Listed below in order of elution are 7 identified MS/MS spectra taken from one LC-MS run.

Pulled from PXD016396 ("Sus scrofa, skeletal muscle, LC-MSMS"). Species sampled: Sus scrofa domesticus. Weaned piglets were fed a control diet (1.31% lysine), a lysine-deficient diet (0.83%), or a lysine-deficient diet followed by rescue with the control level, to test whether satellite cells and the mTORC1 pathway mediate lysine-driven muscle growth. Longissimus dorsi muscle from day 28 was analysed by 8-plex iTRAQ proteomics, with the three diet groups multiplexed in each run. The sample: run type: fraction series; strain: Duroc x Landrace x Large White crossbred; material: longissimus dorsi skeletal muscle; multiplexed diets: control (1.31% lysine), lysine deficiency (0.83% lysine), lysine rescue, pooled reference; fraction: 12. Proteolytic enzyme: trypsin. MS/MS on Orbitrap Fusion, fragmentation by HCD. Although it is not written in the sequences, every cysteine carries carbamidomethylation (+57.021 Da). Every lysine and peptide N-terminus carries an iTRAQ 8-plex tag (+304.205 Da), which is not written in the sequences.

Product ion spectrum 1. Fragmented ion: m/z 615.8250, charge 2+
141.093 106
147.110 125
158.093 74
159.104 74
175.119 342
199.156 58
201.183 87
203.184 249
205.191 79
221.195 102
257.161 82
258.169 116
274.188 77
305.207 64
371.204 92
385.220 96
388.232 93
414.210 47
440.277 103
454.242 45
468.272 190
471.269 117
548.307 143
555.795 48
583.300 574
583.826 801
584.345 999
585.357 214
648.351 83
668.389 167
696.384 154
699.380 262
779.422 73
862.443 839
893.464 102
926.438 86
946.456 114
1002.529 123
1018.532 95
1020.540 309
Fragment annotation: 175.119 y1, 274.188 y2, 388.232 y3, 648.351 y5, 468.272 b1, 583.300 b2, 696.384 b3, 158.093 y1-NH3, 257.161 y2-NH3, 371.204 y3-NH3, 471.269 y4-CH4SO, 699.380 y6-CH4SO, 779.422 b4-CH4SO, 893.464 b5-CH4SO, 668.389 a3, 583.826 precursor-CH4SO(2+)
Candidate peptides:
  YDIM(ox)NVR, 0.99
Precursor error: -2.2 ppm
Measured neutral mass: 1229.635 Da
Residues whose order the peaks leave open: none

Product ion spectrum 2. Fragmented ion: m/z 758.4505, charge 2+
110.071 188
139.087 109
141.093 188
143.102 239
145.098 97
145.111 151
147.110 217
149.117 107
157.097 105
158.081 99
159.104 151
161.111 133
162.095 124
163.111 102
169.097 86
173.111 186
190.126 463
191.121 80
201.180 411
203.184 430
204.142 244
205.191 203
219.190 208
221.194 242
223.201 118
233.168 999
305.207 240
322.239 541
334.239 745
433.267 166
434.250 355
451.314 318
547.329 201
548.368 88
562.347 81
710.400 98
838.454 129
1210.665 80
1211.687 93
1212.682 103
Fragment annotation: 451.314 y1, 434.250 b1, 547.329 b2, 710.400 b3, 838.454 b4, 562.347 y2-NH3
Candidate peptides:
  EIYQVQK, 0.90
Precursor error: -3.5 ppm
Measured neutral mass: 1514.886 Da
Residues whose order the peaks leave open: V5-Q6

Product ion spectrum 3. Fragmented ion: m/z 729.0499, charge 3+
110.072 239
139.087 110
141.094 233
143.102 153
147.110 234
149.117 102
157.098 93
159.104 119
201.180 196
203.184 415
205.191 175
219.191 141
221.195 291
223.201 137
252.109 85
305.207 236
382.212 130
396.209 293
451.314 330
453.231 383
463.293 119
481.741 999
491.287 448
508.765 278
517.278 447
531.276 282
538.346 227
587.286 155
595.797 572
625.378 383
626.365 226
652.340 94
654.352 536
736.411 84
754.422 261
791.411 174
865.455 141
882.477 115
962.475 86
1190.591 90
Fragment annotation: 451.314 y1, 538.346 y2, 625.378 y3, 754.422 y4, 882.477 y5, 491.287 b1, 654.352 b2, 791.411 b3, 396.209 b3(2+), 453.231 b4(2+), 962.475 b5, 481.741 b5(2+), 531.276 b6(2+), 1190.591 b7, 595.797 b7(2+), 652.340 b8(2+), 736.411 y4-H2O, 865.455 y5-NH3, 587.286 b7-NH3(2+), 463.293 a1, 626.365 a2, 157.098 int GV, 252.109 int HN, 110.072 Imm-H
Candidate peptides:
  WYHNGVELQESSK, 0.99
Precursor error: -6.7 ppm
Measured neutral mass: 2184.128 Da
Residues whose order the peaks leave open: none

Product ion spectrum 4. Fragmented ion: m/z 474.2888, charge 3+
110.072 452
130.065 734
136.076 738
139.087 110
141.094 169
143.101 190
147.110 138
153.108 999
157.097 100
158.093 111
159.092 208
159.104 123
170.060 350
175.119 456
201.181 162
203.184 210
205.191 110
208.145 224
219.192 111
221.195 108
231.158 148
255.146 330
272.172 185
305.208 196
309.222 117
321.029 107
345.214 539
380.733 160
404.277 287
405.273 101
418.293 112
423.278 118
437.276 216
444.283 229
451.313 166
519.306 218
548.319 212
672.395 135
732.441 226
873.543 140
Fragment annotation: 175.119 y1, 272.172 y2, 548.319 y4, 732.441 y6, 231.158 b1(2+), 345.214 b3(2+), 380.733 b4(2+), 873.543 b5, 437.276 b5(2+), 158.093 y1-NH3, 255.146 y2-NH3, 672.395 b3-NH3, 136.076 Imm-Y
Candidate peptides:
  RIDALYLPR, 0.99
Precursor error: -4.2 ppm
Measured neutral mass: 1419.845 Da
Residues whose order the peaks leave open: I2-D3, Y6-L7

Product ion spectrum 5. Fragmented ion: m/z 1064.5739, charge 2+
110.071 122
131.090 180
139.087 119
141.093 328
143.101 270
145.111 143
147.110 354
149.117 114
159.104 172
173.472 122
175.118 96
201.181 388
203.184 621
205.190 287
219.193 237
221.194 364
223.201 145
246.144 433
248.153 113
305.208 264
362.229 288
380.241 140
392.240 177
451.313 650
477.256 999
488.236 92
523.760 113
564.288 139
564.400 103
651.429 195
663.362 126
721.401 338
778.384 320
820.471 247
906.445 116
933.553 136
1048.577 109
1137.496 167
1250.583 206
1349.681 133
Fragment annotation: 451.313 y1, 564.400 y2, 651.429 y3, 362.229 b1, 477.256 b2, 564.288 b3, 663.362 b4, 778.384 b5, 906.445 b6, 1137.496 b8, 1250.583 b9, 1349.681 b10, 305.208 cleaved tag
Candidate peptides:
  GDSVDQCALVQSIK, 0.99
Precursor error: -5.8 ppm
Measured neutral mass: 2127.133 Da
Residues whose order the peaks leave open: C7-A8

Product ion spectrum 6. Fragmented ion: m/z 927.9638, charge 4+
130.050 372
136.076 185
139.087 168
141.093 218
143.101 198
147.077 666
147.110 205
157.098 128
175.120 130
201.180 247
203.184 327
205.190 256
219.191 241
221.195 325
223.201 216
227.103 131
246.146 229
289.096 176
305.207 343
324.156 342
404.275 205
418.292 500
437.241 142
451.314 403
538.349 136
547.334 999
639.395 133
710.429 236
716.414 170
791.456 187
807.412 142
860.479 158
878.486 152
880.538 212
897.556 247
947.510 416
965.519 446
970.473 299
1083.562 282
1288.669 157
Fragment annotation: 147.077 y1, 246.146 y2, 418.292 b1, 547.334 b2, 791.456 b4, 878.486 b5, 965.519 b6, 1288.669 b9, 130.050 y1-NH3, 860.479 b5-H2O, 947.510 b6-H2O, 324.156 int PPE
Candidate peptides:
  IEPFSSPPELPDVM(ox)KPQDSGSSANEQAVQ, 0.90
Precursor error: -5.1 ppm
Measured neutral mass: 3707.826 Da
Residues whose order the peaks leave open: P3-F4, P7-E9, L10-A27

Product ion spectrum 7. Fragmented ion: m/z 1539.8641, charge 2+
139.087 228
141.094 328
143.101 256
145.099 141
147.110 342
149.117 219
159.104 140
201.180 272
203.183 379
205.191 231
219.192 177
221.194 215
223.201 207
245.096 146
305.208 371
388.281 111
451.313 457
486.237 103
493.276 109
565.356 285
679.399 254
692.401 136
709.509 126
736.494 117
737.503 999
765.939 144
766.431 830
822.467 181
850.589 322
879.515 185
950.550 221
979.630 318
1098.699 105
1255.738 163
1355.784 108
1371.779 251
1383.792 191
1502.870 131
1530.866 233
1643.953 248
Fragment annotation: 451.313 y1, 565.356 y2, 679.399 y3, 766.431 y4, 879.515 y5, 950.550 y6, 737.503 b1, 850.589 b2, 979.630 b3, 1255.738 b5, 1383.792 b6, 1530.866 b7, 1643.953 b8, 1371.779 y10-CH4SO, 709.509 a1, 1502.870 a7, 486.237 int PM(ox)LQ, 305.208 cleaved tag
Candidate peptides:
  KIEFEQFLPM(ox)LQAISNNK, 0.99
Precursor error: -7.0 ppm
Measured neutral mass: 3077.714 Da
Residues whose order the peaks leave open: F4-E5, P9-Q12